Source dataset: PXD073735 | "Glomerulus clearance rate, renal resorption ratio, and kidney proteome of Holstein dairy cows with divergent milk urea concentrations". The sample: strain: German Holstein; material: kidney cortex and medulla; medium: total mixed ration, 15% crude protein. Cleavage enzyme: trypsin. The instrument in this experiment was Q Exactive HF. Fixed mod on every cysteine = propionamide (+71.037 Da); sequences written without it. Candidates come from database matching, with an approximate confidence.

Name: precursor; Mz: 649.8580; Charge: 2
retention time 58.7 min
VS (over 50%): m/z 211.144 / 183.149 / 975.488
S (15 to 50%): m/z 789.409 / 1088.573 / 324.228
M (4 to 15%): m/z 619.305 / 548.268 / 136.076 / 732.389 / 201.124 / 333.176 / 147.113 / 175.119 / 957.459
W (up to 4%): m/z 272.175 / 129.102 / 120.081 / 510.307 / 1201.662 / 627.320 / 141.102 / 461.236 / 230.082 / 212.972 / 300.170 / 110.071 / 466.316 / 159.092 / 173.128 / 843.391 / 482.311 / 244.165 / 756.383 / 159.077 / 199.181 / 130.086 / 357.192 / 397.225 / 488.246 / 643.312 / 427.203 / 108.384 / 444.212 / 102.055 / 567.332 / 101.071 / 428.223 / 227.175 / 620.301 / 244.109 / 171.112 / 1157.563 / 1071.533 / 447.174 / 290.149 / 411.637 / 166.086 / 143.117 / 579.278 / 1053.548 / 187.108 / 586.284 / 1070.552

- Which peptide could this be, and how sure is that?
  - PIIWGLASQGEK 0.99

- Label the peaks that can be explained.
  - y1 +K, 147.113
- y3 +GE, 333.176
- y4 +Q, 461.236
- y5 +S, 548.268
- y6 +A, 619.305
- y7 +L, 732.389
- y8 +G, 789.409
- y9 +W, 975.488
- y9++, 488.246
- y10 +I, 1088.573
- y11 +I, 1201.662
- b2 +PI, 211.144
- b3 +I, 324.228
- b4 +W, 510.307
- b5 +G, 567.332
- y1-H2O, 129.102
- y1-NH3, 130.086
- y4-NH3, 444.212
- y10-H2O, 1070.552
- a2, 183.149
- a4, 482.311
- GL-CO internal, 143.117
- AS internal, 159.077
- GL internal, 171.112
- II-CO internal, 199.181
- II internal, 227.175
- WG internal, 244.109
- IW-CO internal, 272.175
- IW internal, 300.170
- IWG internal, 357.192
- imm(Q), 101.071
- imm(E), 102.055
- imm(W), 159.092

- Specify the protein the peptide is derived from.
  (S)-2-hydroxy-acid oxidase (HAO1, E1BC79), residues 316 to 327.